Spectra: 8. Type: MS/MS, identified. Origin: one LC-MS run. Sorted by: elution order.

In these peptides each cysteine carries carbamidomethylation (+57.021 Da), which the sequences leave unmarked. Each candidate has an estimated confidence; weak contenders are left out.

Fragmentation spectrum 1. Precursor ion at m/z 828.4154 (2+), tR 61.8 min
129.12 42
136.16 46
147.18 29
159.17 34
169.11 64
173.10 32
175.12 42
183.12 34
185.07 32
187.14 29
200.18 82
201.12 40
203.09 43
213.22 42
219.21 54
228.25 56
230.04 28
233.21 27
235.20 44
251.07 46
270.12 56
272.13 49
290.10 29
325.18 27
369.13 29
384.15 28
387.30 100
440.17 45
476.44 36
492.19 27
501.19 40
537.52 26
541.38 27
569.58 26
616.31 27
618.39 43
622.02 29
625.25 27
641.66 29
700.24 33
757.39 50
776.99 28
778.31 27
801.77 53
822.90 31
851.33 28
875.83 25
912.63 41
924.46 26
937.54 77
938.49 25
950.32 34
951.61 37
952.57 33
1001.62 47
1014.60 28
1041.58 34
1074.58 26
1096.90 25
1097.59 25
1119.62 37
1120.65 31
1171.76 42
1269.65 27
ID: LDVQANTAEAANAPATV (probable)
From protein: Probable malate:quinone oxidoreductase (mqo, A0QVL2) | Precursor neutral mass: 1654.816 Da
Peak assignments:
129.12 42 n/a
136.16 46 n/a
147.18 29 n/a
159.17 34 n/a
169.11 64 n/a
173.10 32 n/a
175.12 42 n/a
183.12 34 n/a
185.07 32 n/a
187.14 29 n/a
200.18 82 n/a
201.12 40 n/a
203.09 43 n/a
213.22 42 n/a
219.21 54 y(2)
228.25 56 n/a
230.04 28 n/a
233.21 27 n/a
235.20 44 n/a
251.07 46 n/a
270.12 56 n/a
272.13 49 n/a
290.10 29 y(3)
325.18 27 n/a
369.13 29 y(4)-18
384.15 28 n/a
387.30 100 y(4)
440.17 45 n/a
476.44 36 n/a
492.19 27 n/a
501.19 40 n/a
537.52 26 n/a
541.38 27 n/a
569.58 26 n/a
616.31 27 n/a
618.39 43 n/a
622.02 29 n/a
625.25 27 y(7)-18
641.66 29 n/a
700.24 33 n/a
757.39 50 n/a
776.99 28 n/a
778.31 27 n/a
801.77 53 n/a
822.90 31 n/a
851.33 28 n/a
875.83 25 n/a
912.63 41 n/a
924.46 26 b(9)-18
937.54 77 n/a
938.49 25 n/a
950.32 34 n/a
951.61 37 n/a
952.57 33 n/a
1001.62 47 n/a
1014.60 28 n/a
1041.58 34 n/a
1074.58 26 n/a
1096.90 25 n/a
1097.59 25 n/a
1119.62 37 n/a
1120.65 31 n/a
1171.76 42 n/a
1269.65 27 b(13)

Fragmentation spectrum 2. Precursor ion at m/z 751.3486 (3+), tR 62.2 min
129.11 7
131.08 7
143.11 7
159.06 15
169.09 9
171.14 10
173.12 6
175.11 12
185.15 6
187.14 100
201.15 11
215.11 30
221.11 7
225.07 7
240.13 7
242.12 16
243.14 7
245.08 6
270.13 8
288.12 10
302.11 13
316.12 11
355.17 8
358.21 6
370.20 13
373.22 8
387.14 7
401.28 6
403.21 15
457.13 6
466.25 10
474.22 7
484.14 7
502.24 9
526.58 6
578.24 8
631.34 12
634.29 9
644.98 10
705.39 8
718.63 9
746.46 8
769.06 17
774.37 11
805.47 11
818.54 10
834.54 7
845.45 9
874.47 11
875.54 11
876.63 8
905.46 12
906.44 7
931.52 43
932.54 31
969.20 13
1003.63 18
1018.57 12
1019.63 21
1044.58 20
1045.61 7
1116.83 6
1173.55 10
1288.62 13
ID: DVTGEDVTFDELGGADEQAKR (confident)
From protein: Propionyl-CoA carboxylase beta chain (MSMEG_6391, A0R616) | Precursor neutral mass: 2251.024 Da
Peak assignments:
129.11 7 n/a
131.08 7 n/a
143.11 7 n/a
159.06 15 n/a
169.09 9 n/a
171.14 10 n/a
173.12 6 n/a
175.11 12 y(1)
185.15 6 n/a
187.14 100 a(2)
201.15 11 n/a
215.11 30 b(2)
221.11 7 n/a
225.07 7 n/a
240.13 7 n/a
242.12 16 n/a
243.14 7 n/a
245.08 6 n/a
270.13 8 n/a
288.12 10 a(3)
302.11 13 n/a
316.12 11 b(3)
355.17 8 b(4)-18
358.21 6 n/a
370.20 13 n/a
373.22 8 b(4)
387.14 7 n/a
401.28 6 n/a
403.21 15 n/a
457.13 6 n/a
466.25 10 y(9)^2+
474.22 7 a(5)
484.14 7 b(5)-18
502.24 9 b(5) or y(4)
526.58 6 n/a
578.24 8 n/a
631.34 12 y(5)
634.29 9 n/a
644.98 10 y(12)^2+
705.39 8 n/a
718.63 9 y(13)^2+ or b(14)^2+
746.46 8 y(6)
769.06 17 y(14)^2+
774.37 11 n/a
805.47 11 n/a
818.54 10 y(15)^2+
834.54 7 n/a
845.45 9 n/a
874.47 11 y(8)
875.54 11 n/a
876.63 8 n/a
905.46 12 n/a
906.44 7 n/a
931.52 43 y(9)
932.54 31 y(9) isotope
969.20 13 y(18)^2+
1003.63 18 n/a
1018.57 12 n/a
1019.63 21 y(19)^2+
1044.58 20 y(10)
1045.61 7 y(10) isotope
1116.83 6 n/a
1173.55 10 y(11)
1288.62 13 y(12)

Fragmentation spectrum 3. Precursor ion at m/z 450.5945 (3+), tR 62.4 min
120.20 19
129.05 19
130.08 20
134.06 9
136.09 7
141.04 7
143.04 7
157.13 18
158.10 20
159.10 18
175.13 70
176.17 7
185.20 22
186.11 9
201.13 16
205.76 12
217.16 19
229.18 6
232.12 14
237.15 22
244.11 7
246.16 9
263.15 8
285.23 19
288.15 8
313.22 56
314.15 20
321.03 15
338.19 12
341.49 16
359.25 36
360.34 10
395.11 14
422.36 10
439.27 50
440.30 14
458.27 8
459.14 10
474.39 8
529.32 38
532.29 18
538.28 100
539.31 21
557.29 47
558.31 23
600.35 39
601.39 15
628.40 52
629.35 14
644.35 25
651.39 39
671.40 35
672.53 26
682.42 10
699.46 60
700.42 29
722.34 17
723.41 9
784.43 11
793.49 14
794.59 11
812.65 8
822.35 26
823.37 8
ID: RGVPFAALVTYR (confident)
From protein: Orotate phosphoribosyltransferase (pyrE, I7GB03) | Precursor neutral mass: 1348.762 Da
Peak assignments:
120.20 19 imm(F)
129.05 19 a(1)
130.08 20 n/a
134.06 9 n/a
136.09 7 imm(Y)
141.04 7 n/a
143.04 7 n/a
157.13 18 y(1)-18 or b(3)^2+
158.10 20 y(1)-17
159.10 18 n/a
175.13 70 y(1)
176.17 7 n/a
185.20 22 n/a
186.11 9 n/a
201.13 16 n/a
205.76 12 b(4)^2+
217.16 19 n/a
229.18 6 n/a
232.12 14 n/a
237.15 22 n/a
244.11 7 n/a
246.16 9 n/a
263.15 8 n/a
285.23 19 a(3)
288.15 8 n/a
313.22 56 b(3)
314.15 20 n/a
321.03 15 n/a
338.19 12 y(2)
341.49 16 n/a
359.25 36 n/a
360.34 10 n/a
395.11 14 n/a
422.36 10 n/a
439.27 50 y(3)
440.30 14 y(3) isotope
458.27 8 n/a
459.14 10 n/a
474.39 8 n/a
529.32 38 a(5)
532.29 18 n/a
538.28 100 y(4)
539.31 21 n/a
557.29 47 b(5)
558.31 23 b(5) isotope
600.35 39 n/a
601.39 15 n/a
628.40 52 b(6)
629.35 14 b(6) isotope
644.35 25 n/a
651.39 39 y(5)
671.40 35 n/a
672.53 26 n/a
682.42 10 n/a
699.46 60 b(7)
700.42 29 b(7) isotope
722.34 17 y(6)
723.41 9 y(6) isotope
784.43 11 n/a
793.49 14 y(7)
794.59 11 n/a
812.65 8 n/a
822.35 26 n/a
823.37 8 n/a

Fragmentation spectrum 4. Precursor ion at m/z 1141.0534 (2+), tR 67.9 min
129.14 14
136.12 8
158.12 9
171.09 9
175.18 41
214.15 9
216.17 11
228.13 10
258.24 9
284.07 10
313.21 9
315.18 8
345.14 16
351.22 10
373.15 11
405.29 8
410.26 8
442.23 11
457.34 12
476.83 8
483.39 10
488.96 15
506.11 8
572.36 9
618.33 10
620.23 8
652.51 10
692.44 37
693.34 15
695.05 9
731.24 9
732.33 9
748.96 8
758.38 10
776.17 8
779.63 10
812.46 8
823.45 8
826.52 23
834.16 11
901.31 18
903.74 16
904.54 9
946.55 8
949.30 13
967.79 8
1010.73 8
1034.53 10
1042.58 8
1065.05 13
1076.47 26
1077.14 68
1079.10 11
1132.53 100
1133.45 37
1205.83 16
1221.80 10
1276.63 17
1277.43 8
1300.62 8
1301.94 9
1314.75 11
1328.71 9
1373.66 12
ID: EPAGPWGPGRPTEAADAFEAVR (probable)
From protein: Phenylalanine--tRNA ligase beta subunit (pheT, I7G3K9) | Precursor neutral mass: 2280.092 Da
Peak assignments:
129.14 14 n/a
136.12 8 n/a
158.12 9 y(1)-17
171.09 9 n/a
175.18 41 y(1)
214.15 9 n/a
216.17 11 n/a
228.13 10 n/a
258.24 9 n/a
284.07 10 n/a
313.21 9 n/a
315.18 8 n/a
345.14 16 y(3)
351.22 10 n/a
373.15 11 n/a
405.29 8 n/a
410.26 8 n/a
442.23 11 n/a
457.34 12 y(4)-17
476.83 8 n/a
483.39 10 n/a
488.96 15 n/a
506.11 8 n/a
572.36 9 n/a
618.33 10 n/a
620.23 8 b(6)-18
652.51 10 n/a
692.44 37 y(6)
693.34 15 y(6) isotope
695.05 9 n/a
731.24 9 n/a
732.33 9 n/a
748.96 8 n/a
758.38 10 n/a
776.17 8 n/a
779.63 10 n/a
812.46 8 n/a
823.45 8 n/a
826.52 23 n/a
834.16 11 n/a
901.31 18 n/a
903.74 16 n/a
904.54 9 n/a
946.55 8 n/a
949.30 13 y(9)
967.79 8 n/a
1010.73 8 n/a
1034.53 10 n/a
1042.58 8 n/a
1065.05 13 n/a
1076.47 26 y(21)^2+
1077.14 68 n/a
1079.10 11 n/a
1132.53 100 p-18^2+
1133.45 37 n/a
1205.83 16 n/a
1221.80 10 n/a
1276.63 17 y(12)
1277.43 8 y(12) isotope
1300.62 8 n/a
1301.94 9 n/a
1314.75 11 b(13)-18
1328.71 9 n/a
1373.66 12 n/a

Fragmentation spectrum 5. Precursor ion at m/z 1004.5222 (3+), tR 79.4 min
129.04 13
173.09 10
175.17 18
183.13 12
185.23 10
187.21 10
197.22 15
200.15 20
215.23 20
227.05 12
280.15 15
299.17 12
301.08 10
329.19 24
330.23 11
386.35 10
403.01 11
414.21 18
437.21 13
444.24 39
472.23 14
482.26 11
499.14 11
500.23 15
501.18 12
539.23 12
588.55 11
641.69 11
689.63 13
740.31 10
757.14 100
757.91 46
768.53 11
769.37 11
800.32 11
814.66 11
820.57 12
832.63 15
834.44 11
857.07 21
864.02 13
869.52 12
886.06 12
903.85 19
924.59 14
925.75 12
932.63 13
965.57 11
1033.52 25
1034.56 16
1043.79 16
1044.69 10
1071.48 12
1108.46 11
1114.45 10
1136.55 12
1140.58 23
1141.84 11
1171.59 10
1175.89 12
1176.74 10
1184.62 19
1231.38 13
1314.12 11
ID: ITTAGPGAQEFVLVDPGGMHHQLGVGLPGR (probable)
From protein: UDP-N-acetylmuramoyl-L-alanyl-D-glutamate--2,6-diaminopimelate ligase (murE, A0R021) | Precursor neutral mass: 3010.545 Da
Peak assignments:
129.04 13 n/a
173.09 10 n/a
175.17 18 y(1)
183.13 12 n/a
185.23 10 n/a
187.21 10 a(2)
197.22 15 b(2)-18
200.15 20 n/a
215.23 20 b(2)
227.05 12 n/a
280.15 15 n/a
299.17 12 n/a
301.08 10 n/a
329.19 24 y(3)
330.23 11 n/a
386.35 10 n/a
403.01 11 n/a
414.21 18 n/a
437.21 13 n/a
444.24 39 b(5)
472.23 14 n/a
482.26 11 y(5)-17
499.14 11 n/a
500.23 15 n/a
501.18 12 n/a
539.23 12 n/a
588.55 11 n/a
641.69 11 n/a
689.63 13 n/a
740.31 10 n/a
757.14 100 y(15)^2+
757.91 46 n/a
768.53 11 y(8)
769.37 11 n/a
800.32 11 n/a
814.66 11 y(16)^2+
820.57 12 n/a
832.63 15 n/a
834.44 11 n/a
857.07 21 n/a
864.02 13 y(17)^2+
869.52 12 n/a
886.06 12 n/a
903.85 19 n/a
924.59 14 n/a
925.75 12 n/a
932.63 13 n/a
965.57 11 n/a
1033.52 25 y(10)
1034.56 16 y(10) isotope
1043.79 16 y(20)^2+
1044.69 10 n/a
1071.48 12 n/a
1108.46 11 n/a
1114.45 10 n/a
1136.55 12 n/a
1140.58 23 n/a
1141.84 11 n/a
1171.59 10 n/a
1175.89 12 n/a
1176.74 10 n/a
1184.62 19 n/a
1231.38 13 n/a
1314.12 11 n/a

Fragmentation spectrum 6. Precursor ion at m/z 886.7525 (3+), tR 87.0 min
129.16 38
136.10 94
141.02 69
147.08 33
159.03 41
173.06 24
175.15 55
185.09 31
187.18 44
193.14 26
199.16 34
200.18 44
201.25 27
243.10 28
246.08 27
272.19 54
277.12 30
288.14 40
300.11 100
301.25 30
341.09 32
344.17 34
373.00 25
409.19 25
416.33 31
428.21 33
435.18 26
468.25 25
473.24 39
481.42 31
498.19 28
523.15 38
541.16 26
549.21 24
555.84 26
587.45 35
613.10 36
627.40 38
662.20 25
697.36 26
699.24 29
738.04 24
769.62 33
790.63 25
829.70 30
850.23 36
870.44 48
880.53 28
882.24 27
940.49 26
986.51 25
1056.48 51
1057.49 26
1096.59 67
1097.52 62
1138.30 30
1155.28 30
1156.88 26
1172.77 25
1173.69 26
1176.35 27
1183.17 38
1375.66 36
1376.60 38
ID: LWTDAGQGELIVGYVADNEHDEAR (probable)
From protein: ATP-dependent DNA helicase (pcrA, A0R3N3) | Precursor neutral mass: 2657.236 Da
Peak assignments:
129.16 38 n/a
136.10 94 imm(Y)
141.02 69 n/a
147.08 33 n/a
159.03 41 imm(W)
173.06 24 n/a
175.15 55 y(1)
185.09 31 n/a
187.18 44 n/a
193.14 26 n/a
199.16 34 n/a
200.18 44 n/a
201.25 27 n/a
243.10 28 n/a
246.08 27 y(2) or y(4)^2+
272.19 54 a(2)
277.12 30 n/a
288.14 40 n/a
300.11 100 b(2)
301.25 30 n/a
341.09 32 n/a
344.17 34 n/a
373.00 25 n/a
409.19 25 n/a
416.33 31 n/a
428.21 33 n/a
435.18 26 n/a
468.25 25 n/a
473.24 39 n/a
481.42 31 n/a
498.19 28 n/a
523.15 38 n/a
541.16 26 n/a
549.21 24 n/a
555.84 26 n/a
587.45 35 b(5)
613.10 36 n/a
627.40 38 y(5)
662.20 25 b(13)-18^2+
697.36 26 n/a
699.24 29 n/a
738.04 24 y(13)^2+
769.62 33 n/a
790.63 25 n/a
829.70 30 n/a
850.23 36 n/a
870.44 48 y(7)
880.53 28 n/a
882.24 27 n/a
940.49 26 b(9)-18
986.51 25 n/a
1056.48 51 y(9)
1057.49 26 y(9) isotope
1096.59 67 n/a
1097.52 62 n/a
1138.30 30 n/a
1155.28 30 n/a
1156.88 26 n/a
1172.77 25 n/a
1173.69 26 n/a
1176.35 27 n/a
1183.17 38 n/a
1375.66 36 y(12)
1376.60 38 y(12) isotope

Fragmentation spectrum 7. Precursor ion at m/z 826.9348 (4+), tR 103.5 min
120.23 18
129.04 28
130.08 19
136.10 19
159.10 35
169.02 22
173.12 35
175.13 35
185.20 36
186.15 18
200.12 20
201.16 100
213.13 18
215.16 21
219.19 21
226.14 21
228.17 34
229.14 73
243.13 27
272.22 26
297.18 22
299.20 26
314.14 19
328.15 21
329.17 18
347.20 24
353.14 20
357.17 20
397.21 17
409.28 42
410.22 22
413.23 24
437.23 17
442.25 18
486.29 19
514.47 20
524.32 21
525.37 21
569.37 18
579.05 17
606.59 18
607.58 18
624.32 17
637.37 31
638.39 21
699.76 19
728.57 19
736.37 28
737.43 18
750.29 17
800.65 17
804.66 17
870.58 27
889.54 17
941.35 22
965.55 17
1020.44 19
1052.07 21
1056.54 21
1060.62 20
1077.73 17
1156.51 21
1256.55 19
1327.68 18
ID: FAQALTEAGLPAGALNLVIGDSETGTAIVDHPR (probable)
From protein: Aldehyde dehydrogenase, thermostable (MSMEG_6687, A0R6V7) | Precursor neutral mass: 3303.710 Da
Peak assignments:
120.23 18 n/a
129.04 28 n/a
130.08 19 n/a
136.10 19 n/a
159.10 35 n/a
169.02 22 n/a
173.12 35 n/a
175.13 35 y(1)
185.20 36 n/a
186.15 18 n/a
200.12 20 n/a
201.16 100 b(2)-18
213.13 18 n/a
215.16 21 n/a
219.19 21 b(2)
226.14 21 n/a
228.17 34 n/a
229.14 73 n/a
243.13 27 n/a
272.22 26 y(2)
297.18 22 n/a
299.20 26 n/a
314.14 19 n/a
328.15 21 n/a
329.17 18 n/a
347.20 24 b(3)
353.14 20 n/a
357.17 20 n/a
397.21 17 n/a
409.28 42 y(3)
410.22 22 n/a
413.23 24 n/a
437.23 17 n/a
442.25 18 n/a
486.29 19 n/a
514.47 20 n/a
524.32 21 y(4)
525.37 21 n/a
569.37 18 n/a
579.05 17 n/a
606.59 18 n/a
607.58 18 n/a
624.32 17 n/a
637.37 31 n/a
638.39 21 n/a
699.76 19 n/a
728.57 19 n/a
736.37 28 y(6)
737.43 18 n/a
750.29 17 n/a
800.65 17 n/a
804.66 17 n/a
870.58 27 n/a
889.54 17 b(9)
941.35 22 n/a
965.55 17 y(9)
1020.44 19 n/a
1052.07 21 n/a
1056.54 21 n/a
1060.62 20 n/a
1077.73 17 n/a
1156.51 21 n/a
1256.55 19 n/a
1327.68 18 n/a

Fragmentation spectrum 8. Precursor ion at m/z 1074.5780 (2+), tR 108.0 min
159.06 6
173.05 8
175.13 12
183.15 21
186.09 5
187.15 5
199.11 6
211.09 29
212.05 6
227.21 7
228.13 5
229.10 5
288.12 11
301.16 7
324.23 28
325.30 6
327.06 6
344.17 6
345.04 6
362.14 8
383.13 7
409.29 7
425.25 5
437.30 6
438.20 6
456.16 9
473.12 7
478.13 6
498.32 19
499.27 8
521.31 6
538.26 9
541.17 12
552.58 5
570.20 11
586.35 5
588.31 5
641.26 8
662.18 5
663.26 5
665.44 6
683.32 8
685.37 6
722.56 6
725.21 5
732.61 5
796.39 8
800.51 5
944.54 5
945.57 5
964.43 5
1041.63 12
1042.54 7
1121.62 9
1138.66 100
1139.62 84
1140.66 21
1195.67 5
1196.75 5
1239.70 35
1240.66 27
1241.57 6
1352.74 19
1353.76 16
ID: GDDGQPLLLTPPPWYPILR (confident)
From protein: Aminotransferase class IV (dat, I7GEU9) | Precursor neutral mass: 2147.141 Da
Peak assignments:
159.06 6 imm(W)
173.05 8 b(2)
175.13 12 y(1)
183.15 21 n/a
186.09 5 n/a
187.15 5 n/a
199.11 6 n/a
211.09 29 n/a
212.05 6 n/a
227.21 7 n/a
228.13 5 n/a
229.10 5 n/a
288.12 11 b(3) or y(2)
301.16 7 n/a
324.23 28 n/a
325.30 6 n/a
327.06 6 b(4)-18
344.17 6 n/a
345.04 6 n/a
362.14 8 n/a
383.13 7 n/a
409.29 7 n/a
425.25 5 n/a
437.30 6 n/a
438.20 6 n/a
456.16 9 b(5)-17
473.12 7 b(5)
478.13 6 n/a
498.32 19 y(4)
499.27 8 y(4) isotope
521.31 6 n/a
538.26 9 n/a
541.17 12 n/a
552.58 5 n/a
570.20 11 b(6)
586.35 5 n/a
588.31 5 n/a
641.26 8 n/a
662.18 5 n/a
663.26 5 n/a
665.44 6 b(7)-18
683.32 8 b(7)
685.37 6 n/a
722.56 6 n/a
725.21 5 n/a
732.61 5 n/a
796.39 8 b(8)
800.51 5 n/a
944.54 5 y(7)
945.57 5 n/a
964.43 5 n/a
1041.63 12 y(8)
1042.54 7 y(8) isotope
1121.62 9 y(9)-17
1138.66 100 y(9)
1139.62 84 y(9) isotope
1140.66 21 n/a
1195.67 5 n/a
1196.75 5 n/a
1239.70 35 y(10)
1240.66 27 y(10) isotope
1241.57 6 n/a
1352.74 19 y(11)
1353.76 16 y(11) isotope

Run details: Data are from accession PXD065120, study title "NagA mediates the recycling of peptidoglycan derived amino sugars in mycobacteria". organism=Mycolicibacterium smegmatis. Experimental condition: material: whole cells; medium: Middlebrook 7H9; time: mid-exponential phase (OD600 0.8); genotype: nagA deletion mutant. Enzyme: trypsin. Spectrometer: Orbitrap Fusion. Fragment tolerance: 0.5 m/z.